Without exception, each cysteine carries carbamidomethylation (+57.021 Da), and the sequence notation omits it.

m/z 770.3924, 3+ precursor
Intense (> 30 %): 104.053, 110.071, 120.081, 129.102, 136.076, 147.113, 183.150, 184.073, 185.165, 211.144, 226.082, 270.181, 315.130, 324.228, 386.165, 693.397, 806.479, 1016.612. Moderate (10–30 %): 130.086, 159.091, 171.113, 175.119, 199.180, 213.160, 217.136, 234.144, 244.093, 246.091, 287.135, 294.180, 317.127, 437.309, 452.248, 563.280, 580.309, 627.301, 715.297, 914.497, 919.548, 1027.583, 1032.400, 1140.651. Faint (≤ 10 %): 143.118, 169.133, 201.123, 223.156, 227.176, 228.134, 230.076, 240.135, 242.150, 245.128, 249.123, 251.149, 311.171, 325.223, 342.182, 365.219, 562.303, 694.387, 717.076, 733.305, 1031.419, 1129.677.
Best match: EFNDNIMNAMLPLLIQSAFK
Reliability: 98%
Modifications: none; Molecular formula: C104H165N25O30S2; Backbone bonds with an ion: 11 of 19; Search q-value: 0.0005; Protein match: Nucleotide-diphospho-sugar transferase domain-containing protein (NCU07141, Q7S6B1); Taxon: Neurospora crassa; Observed mass: 2308.155 Da; Order taken from the database: E1-I6, M7-M10
Peak assignments:
104.053	M immonium
120.081	F immonium
129.102	y(1)-H2O
130.086	y(1)-NH3
147.113	y(1)
249.123	a(2)
287.135	int QSA
294.180	y(2)
317.127	int MNA
324.228	int LPL
342.182	int MLP
365.219	y(3)
437.309	int LPLL
452.248	y(4)
562.303	y(5)-H2O
563.280	y(5)-NH3
580.309	y(5)
693.397	y(6)
715.297	b(6)-H2O
733.305	b(6)
806.479	y(7)
919.548	y(8)
1016.612	y(9)
1031.419	b(9)-H2O
1032.400	b(9)-NH3
1129.677	y(10)

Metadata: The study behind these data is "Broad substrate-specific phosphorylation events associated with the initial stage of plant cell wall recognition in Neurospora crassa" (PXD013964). Biological source: Neurospora crassa. Experimental condition: strain: FGSC 2489; genotype: wild type; medium: Vogel's salts, pre-grown on 2% sucrose; treatment: glucomannodextrins; dose: 2 mM; time: 2 minute. Proteolytic enzyme: trypsin. Source instrument: Q Exactive.